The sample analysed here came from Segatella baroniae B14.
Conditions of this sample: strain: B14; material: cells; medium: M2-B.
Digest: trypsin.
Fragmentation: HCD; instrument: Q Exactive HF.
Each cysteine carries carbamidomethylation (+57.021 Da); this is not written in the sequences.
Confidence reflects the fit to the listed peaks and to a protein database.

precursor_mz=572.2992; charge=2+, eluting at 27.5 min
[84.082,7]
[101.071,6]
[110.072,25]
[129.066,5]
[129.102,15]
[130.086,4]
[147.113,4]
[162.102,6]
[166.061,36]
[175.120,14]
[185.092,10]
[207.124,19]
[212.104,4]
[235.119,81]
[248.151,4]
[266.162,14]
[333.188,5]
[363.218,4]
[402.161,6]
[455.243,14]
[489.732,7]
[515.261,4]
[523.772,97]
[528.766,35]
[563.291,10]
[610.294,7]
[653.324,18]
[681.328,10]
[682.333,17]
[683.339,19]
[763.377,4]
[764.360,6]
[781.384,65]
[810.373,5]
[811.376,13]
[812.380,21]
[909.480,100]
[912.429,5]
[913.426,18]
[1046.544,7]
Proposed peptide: PHKQESVYR (confidence 99%)
Theoretical neutral mass: 1142.5833 Da
Error: +0.5 ppm
Bonds covered: 5 of 8
Protein: Uncharacterized protein (PBR_0995, D8DXE7)
Location: 13-21
Neutral mass: 1142.584 Da
Specificity: one end was not made by the enzyme
Explained peaks:
909.480  y_7
523.772  y_8++
235.119  b_2
781.384  y_6
110.072  immonium H
207.124  a_2
653.324  y_5
455.243  y_7++
175.120  y_1
266.162  int. HK
563.291  precursor-H2O++
1046.544  y_8
84.082  immonium K-NH3
101.071  immonium Q
764.360  y_6-NH3
515.261  y_8-NH3++
763.377  y_6-H2O
363.218  b_3